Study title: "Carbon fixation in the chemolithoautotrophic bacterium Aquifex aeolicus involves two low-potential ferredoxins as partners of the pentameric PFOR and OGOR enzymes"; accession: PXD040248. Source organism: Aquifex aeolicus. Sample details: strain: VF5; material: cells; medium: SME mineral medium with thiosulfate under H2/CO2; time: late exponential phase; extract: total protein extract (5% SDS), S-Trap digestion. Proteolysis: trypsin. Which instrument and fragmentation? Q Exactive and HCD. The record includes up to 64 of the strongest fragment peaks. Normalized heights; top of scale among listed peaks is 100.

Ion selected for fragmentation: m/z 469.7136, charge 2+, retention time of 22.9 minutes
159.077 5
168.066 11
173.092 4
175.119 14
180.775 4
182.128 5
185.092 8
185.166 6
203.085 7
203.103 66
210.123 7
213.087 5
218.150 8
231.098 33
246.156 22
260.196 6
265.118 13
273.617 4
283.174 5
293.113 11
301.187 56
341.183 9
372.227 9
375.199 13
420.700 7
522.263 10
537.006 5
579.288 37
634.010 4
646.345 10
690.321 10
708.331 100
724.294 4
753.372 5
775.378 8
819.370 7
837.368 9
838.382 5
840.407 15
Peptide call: TEEGFEAR (prob. 99%)
Monoisotopic mass: 937.4141 Da
Share of listed intensity explained: 58%
Backbone bonds with an ion: 7 of 7
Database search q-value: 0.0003
Precursor neutral mass: 937.413 Da
Order not fixed by the main ion series: none
Fragment matches:
175.119  y1
203.103  a2
213.087  b2-H2O
231.098  b2
246.156  y2
375.199  y3
522.263  y4
579.288  y5
690.321  y6-H2O
708.331  y6
819.370  y7-H2O
837.368  y7